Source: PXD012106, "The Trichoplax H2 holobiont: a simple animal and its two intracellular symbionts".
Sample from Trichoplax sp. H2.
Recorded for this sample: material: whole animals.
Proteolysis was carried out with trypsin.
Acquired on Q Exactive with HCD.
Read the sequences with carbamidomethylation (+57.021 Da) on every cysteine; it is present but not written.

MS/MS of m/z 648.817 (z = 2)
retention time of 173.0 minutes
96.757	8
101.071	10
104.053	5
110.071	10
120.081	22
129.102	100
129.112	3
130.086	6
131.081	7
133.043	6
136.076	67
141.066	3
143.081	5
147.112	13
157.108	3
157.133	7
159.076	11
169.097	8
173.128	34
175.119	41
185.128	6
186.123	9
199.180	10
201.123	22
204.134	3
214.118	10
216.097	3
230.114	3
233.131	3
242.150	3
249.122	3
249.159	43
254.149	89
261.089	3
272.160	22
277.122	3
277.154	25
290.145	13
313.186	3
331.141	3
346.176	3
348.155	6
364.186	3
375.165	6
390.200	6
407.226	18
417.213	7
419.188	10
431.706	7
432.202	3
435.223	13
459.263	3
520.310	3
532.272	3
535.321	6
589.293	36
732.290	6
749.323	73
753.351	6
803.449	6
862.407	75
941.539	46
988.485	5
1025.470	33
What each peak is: b3-18 at 254.149, y7 at 862.407, y6 at 749.323, immonium Y at 136.076, internal-LY-28 at 249.159, y1 at 175.119, y5 at 589.293, internal-SL-28 at 173.128, y8 at 1025.470, internal-LY at 277.154, internal-SL at 201.123, b3 at 272.160, a4 at 407.226, y2 at 290.145, b4 at 435.223, b2 at 159.076, y3 at 419.188, y7(2+) at 431.706, a2 at 131.081, b4-18 at 417.213, immonium C(cam) at 133.043, y6-17 at 732.290, y6(2+) at 375.165, b2-18 at 141.066, internal-SLY at 364.186, y4 at 532.272, immonium R at 129.112, y1-18 at 157.108, internal-SLY-18 at 346.176, internal-ICG at 331.141
Match: ASLYICGIEDR
Posterior probability: 99%
Chemical formula: C55H89N15O19S; Monoisotopic mass: 1295.6180 Da; Intensity explained: 66%; Bonds covered: 9 of 10; From protein: type I protein arginine methyltransferase (TRIADDRAFT_49708, B3RLW0); Protein positions: 147-157; Neutral mass: 1295.619 Da; Residues the ladder does not order: A1-S2